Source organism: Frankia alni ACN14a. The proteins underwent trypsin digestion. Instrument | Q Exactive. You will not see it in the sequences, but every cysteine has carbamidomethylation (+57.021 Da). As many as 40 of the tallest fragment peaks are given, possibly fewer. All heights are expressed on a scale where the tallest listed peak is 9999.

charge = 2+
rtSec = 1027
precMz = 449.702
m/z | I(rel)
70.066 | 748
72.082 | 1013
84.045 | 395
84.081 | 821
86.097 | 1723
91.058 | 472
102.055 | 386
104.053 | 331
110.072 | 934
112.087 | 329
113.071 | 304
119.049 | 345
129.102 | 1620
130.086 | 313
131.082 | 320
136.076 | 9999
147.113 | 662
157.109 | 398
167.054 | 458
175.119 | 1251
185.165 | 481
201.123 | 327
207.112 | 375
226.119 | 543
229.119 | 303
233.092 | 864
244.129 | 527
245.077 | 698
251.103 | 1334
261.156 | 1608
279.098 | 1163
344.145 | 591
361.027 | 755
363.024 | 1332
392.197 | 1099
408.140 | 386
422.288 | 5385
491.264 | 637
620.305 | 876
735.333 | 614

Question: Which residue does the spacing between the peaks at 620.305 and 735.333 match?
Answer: The residue mass of aspartate (D) is 115.027, which matches the gap of 115.028.

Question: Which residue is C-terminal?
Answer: That is lysine (K).

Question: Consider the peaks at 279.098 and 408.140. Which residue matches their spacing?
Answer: The residue matching the gap of 129.042 is glutamate (E), residue mass 129.043.

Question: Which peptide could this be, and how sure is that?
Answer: YDEVMNK
Match probability: 99%

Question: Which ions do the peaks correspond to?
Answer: immonium V = 72.08, immonium E-H2O = 84.05, immonium K-NH3 = 84.08, immonium E = 102.06, immonium M = 104.05, y1-H2O = 129.10, y1-NH3 = 130.09, immonium Y = 136.08, y1 = 147.11, int. EV-CO = 201.12, int. EV = 229.12, y2-NH3 = 244.13, int. DE = 245.08, a2 = 251.10, y2 = 261.16, b2 = 279.10, int. DEV = 344.15, y3 = 392.20, b3 = 408.14, y4 = 491.26, y5 = 620.31, y6 = 735.33

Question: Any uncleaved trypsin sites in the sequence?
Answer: Zero.